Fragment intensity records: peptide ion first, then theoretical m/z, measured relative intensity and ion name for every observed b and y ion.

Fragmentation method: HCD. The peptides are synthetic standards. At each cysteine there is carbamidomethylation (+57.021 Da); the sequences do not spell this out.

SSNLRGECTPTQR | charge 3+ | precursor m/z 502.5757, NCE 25
175.071 16 b2
175.119 6 y1
251.143 25 y4++
372.685 4 b7++
501.278 100 y4
503.225 8 b9++
552.764 7 y9++
602.326 8 y5
609.306 39 y10++
666.328 77 y11++
709.844 29 y12++
744.363 5 b7
762.356 6 y6
904.394 6 b8
1005.442 14 b9

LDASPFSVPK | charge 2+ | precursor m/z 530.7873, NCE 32
147.113 48 y1
229.118 100 b2
244.166 96 y2
300.155 28 b3
337.697 18 y6++
387.187 9 b4
430.266 8 y4
577.334 6 y5
674.387 74 y6
761.419 28 y7
832.456 52 y8
947.483 51 y9

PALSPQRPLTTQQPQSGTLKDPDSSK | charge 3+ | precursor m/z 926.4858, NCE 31
147.113 8 y1
169.097 45 b2
234.145 8 y2
282.181 24 b3
321.177 22 y3
369.213 24 b4
436.204 4 y4
531.309 3 b10++
533.257 100 y5
567.786 5 y11++
581.833 3 b11++
594.325 19 b6
645.862 11 b12++
648.284 16 y6
680.341 40 y13++
709.891 28 b13++
750.426 12 b7
758.418 4 b14++
776.378 10 y7
808.400 4 y15++
822.447 3 b15++
889.463 5 y8
894.474 4 b17++
960.562 7 b9
990.510 3 y9
1047.532 13 y10
1061.610 7 b10
1123.100 24 b21++
1134.564 21 y11
1162.658 5 b11
1205.122 21 y22++
1229.140 5 b23++
1248.638 10 y23++
1290.716 17 b12
1305.180 4 y24++
1340.699 4 y25++
1359.675 42 y13
1418.775 31 b13

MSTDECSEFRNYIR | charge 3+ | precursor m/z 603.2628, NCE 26
175.119 2 y1
219.080 10 b2
434.743 3 y6++
435.154 1 b4
499.264 1 y7++
542.780 4 y8++
622.796 10 y9++
687.317 18 y10++
744.830 27 y11++
795.354 73 y12++
838.870 100 y13++

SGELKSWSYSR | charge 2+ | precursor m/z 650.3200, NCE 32
145.061 24 b2
175.119 24 y1
262.151 7 y2
274.103 100 b3
387.187 17 b4
425.214 5 y3
457.230 7 y7++
512.246 23 y4
513.772 2 y8++
515.282 3 b5
602.314 11 b6
698.326 25 y5
785.358 92 y6
913.453 31 y7
1026.537 5 y8

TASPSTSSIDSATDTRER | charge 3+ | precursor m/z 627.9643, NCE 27
173.092 31 b2
175.119 2 y1
260.124 13 b3
281.159 5 y4++
468.231 7 y8++
525.744 2 y9++
561.310 4 y4
582.286 3 y10++
625.802 8 y11++
669.318 19 y12++
719.842 21 y13++
763.358 36 y14++
789.866 1 b16++
811.884 100 y15++
855.400 73 y16++
890.919 4 y17++
935.454 3 y8
1034.464 1 b11
1050.481 1 y9

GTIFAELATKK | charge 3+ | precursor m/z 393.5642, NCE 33
147.113 38 y1
159.076 28 b2
224.150 5 y4++
272.160 3 b3
275.208 42 y2
280.692 3 y5++
345.213 4 y6++
376.255 48 y3
380.732 13 y7++
447.293 69 y4
454.266 22 y8++
510.808 2 y9++
560.377 60 y5
689.419 70 y6
760.456 100 y7
907.525 26 y8

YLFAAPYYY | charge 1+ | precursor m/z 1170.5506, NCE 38
182.081 9 y1
277.155 100 b2
345.145 63 y2
424.223 15 b3
495.260 6 b4
508.208 4 y3
605.261 8 y4
676.298 1 y5

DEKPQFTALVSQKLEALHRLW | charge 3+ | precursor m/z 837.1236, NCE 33
205.097 10 y1
245.077 8 b2
318.181 3 y2
373.179 22 b6++
459.222 3 b8++
470.225 4 b4
515.764 2 b9++
519.298 4 y8++
583.346 13 y9++
598.283 4 b5
611.341 30 y4
690.891 11 y11++
724.425 19 y5
740.425 8 y12++
745.352 4 b6
793.433 4 b14++
795.462 34 y6
796.967 5 y13++
832.486 8 y14++
883.010 16 y15++
917.436 12 b8
924.505 46 y7
956.544 23 y16++
1020.573 8 y17++
1030.520 9 b9
1037.589 40 y8
1069.099 100 y18++
1129.589 3 b10
1165.684 15 y9
1293.743 4 y10
1380.775 14 y11
1479.843 5 y12

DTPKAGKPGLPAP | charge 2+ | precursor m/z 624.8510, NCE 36
116.071 100 y1
187.108 29 y2
217.082 22 b2
284.160 91 y3
468.287 19 y10++
513.267 19 b5
516.814 47 y11++
551.319 35 y6
567.319 18 b12++
567.338 18 y12++
570.288 5 b6
679.414 6 y7
698.383 8 b7
736.435 23 y8
807.472 53 y9
935.567 21 y10
965.541 28 b10
1032.620 7 y11

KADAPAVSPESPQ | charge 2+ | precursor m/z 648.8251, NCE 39
147.076 24 y1
200.139 1 b2
244.129 100 y2
315.166 2 b3
331.161 11 y3
370.701 1 b8++
386.203 5 b4
460.204 1 y4
483.256 1 b5
554.293 3 b6
557.257 2 y5
644.289 1 y6
653.362 6 b7
740.394 5 b8
837.446 1 b9
911.447 1 y9
966.489 1 b10
982.484 1 y10
1053.521 1 b11

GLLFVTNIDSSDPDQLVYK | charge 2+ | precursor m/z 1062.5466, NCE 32
147.113 11 y1
171.113 9 b2
284.197 85 b3
310.176 35 y2
409.245 21 y3
431.265 37 b4
522.329 13 y4
530.334 13 b5
631.381 5 b6
650.387 15 y5
745.424 12 b7
858.508 9 b8
862.467 100 y7
977.494 15 y8
1064.526 16 y9
1151.558 29 y10
1266.585 54 y11
1379.669 13 y12
1493.712 12 y13
1594.760 16 y14

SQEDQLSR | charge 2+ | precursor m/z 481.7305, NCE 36
175.119 24 y1
216.098 43 b2
262.151 27 y2
345.140 3 b3
375.235 21 y3
460.167 1 b4
503.294 59 y4
618.321 50 y5
747.363 100 y6